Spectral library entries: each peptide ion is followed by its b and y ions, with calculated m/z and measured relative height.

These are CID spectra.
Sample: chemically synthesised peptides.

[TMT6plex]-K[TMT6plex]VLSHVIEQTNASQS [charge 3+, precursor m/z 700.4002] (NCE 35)
pk 234.108 3 = y2
pk 321.140 4 = y3
pk 443.810 1 = b4++
pk 506.221 1 = y5
pk 512.339 6 = b5++
pk 561.874 12 = b6++
pk 587.428 9 = b1
pk 607.268 6 = y6
pk 618.416 30 = b7++
pk 650.810 1 = y12++
pk 682.937 37 = b8++
pk 686.497 1 = b2
pk 735.327 1 = y7
pk 746.966 28 = b9++
pk 797.490 21 = b10++
pk 854.512 37 = b11++
pk 864.369 3 = y8
pk 890.030 100 = b12++
pk 933.546 58 = b13++

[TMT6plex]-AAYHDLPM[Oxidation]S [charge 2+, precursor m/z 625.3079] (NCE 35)
pk 253.085 3 = y2
pk 350.138 100 = y3
pk 394.200 8 = b5++
pk 450.742 6 = b6++
pk 463.222 10 = y4
pk 499.269 16 = b7++
pk 535.308 5 = b3
pk 572.787 44 = b8++
pk 578.249 4 = y5
pk 672.367 9 = b4
pk 715.308 1 = y6
pk 787.394 19 = b5
pk 900.478 84 = b6

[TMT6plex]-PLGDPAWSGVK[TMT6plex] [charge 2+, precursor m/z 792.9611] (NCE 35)
pk 376.276 10 = y1
pk 440.307 5 = b2
pk 475.344 2 = y2
pk 497.328 4 = b3
pk 532.366 6 = y3
pk 612.355 100 = b4
pk 619.398 9 = y4
pk 780.445 3 = b6
pk 805.477 5 = y5
pk 876.514 1 = y6
pk 966.525 3 = b7
pk 973.567 86 = y7
pk 1053.557 2 = b8
pk 1088.594 2 = y8
pk 1110.578 2 = b9
pk 1145.615 6 = y9
pk 1209.646 5 = b10
pk 1258.699 1 = y10

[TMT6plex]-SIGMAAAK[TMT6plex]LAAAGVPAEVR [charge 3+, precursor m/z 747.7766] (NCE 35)
pk 274.187 21 = y2
pk 317.202 9 = b1
pk 403.230 1 = y3
pk 430.286 11 = b2
pk 474.267 1 = y4
pk 487.308 7 = b3
pk 571.320 23 = y5
pk 594.862 47 = b8++
pk 618.348 9 = b4
pk 651.404 47 = b9++
pk 670.388 7 = y6
pk 686.923 35 = b10++
pk 689.385 11 = b5
pk 705.935 6 = y12++
pk 722.442 38 = b11++
pk 727.410 32 = y7
pk 757.960 36 = b12++
pk 760.422 9 = b6
pk 776.972 10 = y14++
pk 786.471 71 = b13++
pk 798.447 18 = y8
pk 812.491 13 = y15++
pk 831.460 9 = b7
pk 836.005 100 = b14++
pk 869.484 26 = y9
pk 878.011 7 = y16++
pk 884.531 2 = b15++
pk 906.522 27 = y17++
pk 920.050 10 = b16++
pk 940.521 26 = y10
pk 963.064 17 = y18++
pk 984.571 49 = b17++
pk 1034.105 11 = b18++
pk 1053.605 15 = y11
pk 1188.718 1 = b8
pk 1301.802 1 = b9
pk 1372.839 1 = b10
pk 1443.876 1 = b11
pk 1514.913 2 = b12
pk 1671.003 2 = b14

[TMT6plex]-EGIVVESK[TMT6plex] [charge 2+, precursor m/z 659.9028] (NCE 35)
pk 359.213 32 = b1
pk 376.276 18 = y1
pk 416.234 45 = b2
pk 463.308 82 = y2
pk 529.318 97 = b3
pk 592.350 58 = y3
pk 628.387 76 = b4
pk 691.419 87 = y4
pk 727.455 48 = b5
pk 790.487 100 = y5
pk 856.498 61 = b6
pk 903.571 14 = y6
pk 943.530 12 = b7
pk 960.593 62 = y7

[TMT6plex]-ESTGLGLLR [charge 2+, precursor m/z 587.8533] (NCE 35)
pk 175.119 15 = y1
pk 229.658 13 = y4++
pk 288.203 3 = y2
pk 359.213 25 = b1
pk 401.287 2 = y3
pk 446.245 8 = b2
pk 458.309 6 = y4
pk 547.292 10 = b3
pk 571.393 7 = y5
pk 604.314 15 = b4
pk 628.414 14 = y6
pk 717.398 27 = b5
pk 729.462 16 = y7
pk 774.419 74 = b6
pk 816.494 63 = y8
pk 887.504 100 = b7
pk 1000.588 47 = b8

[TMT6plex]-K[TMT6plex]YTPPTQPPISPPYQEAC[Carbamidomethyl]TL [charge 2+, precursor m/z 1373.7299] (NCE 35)
pk 587.428 8 = b1
pk 721.319 2 = y6
pk 750.491 9 = b2
pk 834.990 2 = b11++
pk 851.539 32 = b3
pk 948.592 1 = b4
pk 981.435 4 = y8
pk 1077.604 1 = b15++
pk 1078.487 74 = y9
pk 1142.125 5 = b16++
pk 1146.692 9 = b6
pk 1165.519 16 = y10
pk 1177.643 4 = b17++
pk 1257.659 7 = b18++
pk 1274.751 100 = b7
pk 1308.183 2 = b19++
pk 1472.709 78 = y13
pk 1581.940 26 = b10
pk 1600.768 1 = y14
pk 1668.973 48 = b11
pk 1895.921 16 = y17

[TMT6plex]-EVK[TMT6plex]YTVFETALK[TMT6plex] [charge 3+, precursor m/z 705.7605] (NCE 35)
pk 331.226 3 = y4++
pk 359.213 7 = b1
pk 376.276 33 = y1
pk 408.273 8 = b3++
pk 458.281 3 = b2
pk 489.360 59 = y2
pk 518.816 13 = y7++
pk 540.329 47 = b5++
pk 560.397 34 = y3
pk 589.863 64 = b6++
pk 650.871 2 = y9++
pk 661.445 51 = y4
pk 663.397 63 = b7++
pk 727.918 100 = b8++
pk 778.442 60 = b9++
pk 790.487 24 = y5
pk 813.961 61 = b10++
pk 815.539 2 = b3
pk 829.500 10 = y10++
pk 870.503 33 = b11++
pk 879.034 22 = y11++
pk 937.556 46 = y6
pk 978.602 15 = b4
pk 1036.624 11 = y7
pk 1079.650 2 = b5
pk 1137.672 5 = y8
pk 1178.719 4 = b6
pk 1300.735 4 = y9
pk 1325.787 1 = b7
pk 1454.830 2 = b8

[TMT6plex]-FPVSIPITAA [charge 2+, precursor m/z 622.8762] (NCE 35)
pk 262.140 7 = y3
pk 377.239 5 = b1
pk 472.277 83 = y5
pk 573.360 5 = b3
pk 672.393 2 = y7
pk 773.476 100 = b5
pk 868.514 5 = y9
pk 983.613 19 = b7

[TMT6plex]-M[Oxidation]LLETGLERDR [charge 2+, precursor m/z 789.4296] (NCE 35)
pk 446.247 10 = y3
pk 601.330 5 = y10++
pk 688.374 5 = y5
pk 702.374 100 = b10++
pk 732.416 45 = b4
pk 745.395 10 = y6
pk 846.443 30 = y7
pk 1132.612 20 = b8
pk 1201.654 5 = y10
pk 1403.740 100 = b10

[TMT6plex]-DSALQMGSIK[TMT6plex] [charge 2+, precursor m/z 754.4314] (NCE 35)
pk 345.197 35 = b1
pk 376.276 63 = y1
pk 432.229 27 = b2
pk 489.360 23 = y2
pk 503.266 55 = b3
pk 576.392 21 = y3
pk 616.350 60 = b4
pk 633.413 100 = y4
pk 744.409 45 = b5
pk 764.454 61 = y5
pk 875.449 77 = b6
pk 892.512 50 = y6
pk 932.471 18 = b7
pk 1005.596 44 = y7
pk 1019.503 30 = b8
pk 1076.634 20 = y8
pk 1132.587 21 = b9
pk 1163.666 44 = y9

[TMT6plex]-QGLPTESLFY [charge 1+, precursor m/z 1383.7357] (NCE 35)
pk 415.250 11 = b2
pk 528.334 54 = b3
pk 529.266 2 = y4
pk 625.387 2 = b4
pk 726.435 10 = b5
pk 855.477 46 = b6
pk 856.409 16 = y7
pk 942.509 41 = b7
pk 969.493 2 = y8
pk 1026.514 3 = y9
pk 1055.593 71 = b8
pk 1202.662 100 = b9